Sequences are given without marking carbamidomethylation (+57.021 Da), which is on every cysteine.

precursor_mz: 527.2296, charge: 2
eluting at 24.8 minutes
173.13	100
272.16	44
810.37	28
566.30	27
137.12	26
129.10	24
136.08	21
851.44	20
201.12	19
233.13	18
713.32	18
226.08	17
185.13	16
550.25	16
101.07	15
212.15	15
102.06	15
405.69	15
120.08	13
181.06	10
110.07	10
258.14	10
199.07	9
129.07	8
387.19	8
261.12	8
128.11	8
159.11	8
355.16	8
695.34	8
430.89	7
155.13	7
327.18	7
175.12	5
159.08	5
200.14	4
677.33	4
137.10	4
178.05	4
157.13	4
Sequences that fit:
1. ENPYYDSR[Label:13C(6)15N(4)] | 99%
Chemical formula: C39[13C]6H62N8[15N]4O17
Mass error: +0.7 ppm
Explained intensity: 32%
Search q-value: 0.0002
Protein: Clathrin heavy chain 1 (CLTC, Q00610)
Position in protein: 896-903
Order not shown by the fragments: E1-N2
Identified fragments:
- 102.06: a1
- 136.08: Y immonium
- 185.13: y1
- 226.08: b2-H2O
- 272.16: y2
- 387.19: y3
- 405.69: y6^2
- 550.25: y4
- 713.32: y5
- 810.37: y6

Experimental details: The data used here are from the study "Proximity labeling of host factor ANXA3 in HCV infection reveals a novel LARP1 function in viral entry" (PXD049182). Sample conditions: organism: Homo sapiens; hepatitis C virus; strain: Huh7.5; material: cell lysate streptavidin pull-down; extract: biotinylated proteins, streptavidin enrichment, in-gel trypsin digest. The proteins underwent trypsin digestion. Data were collected with HCD fragmentation on Q Exactive.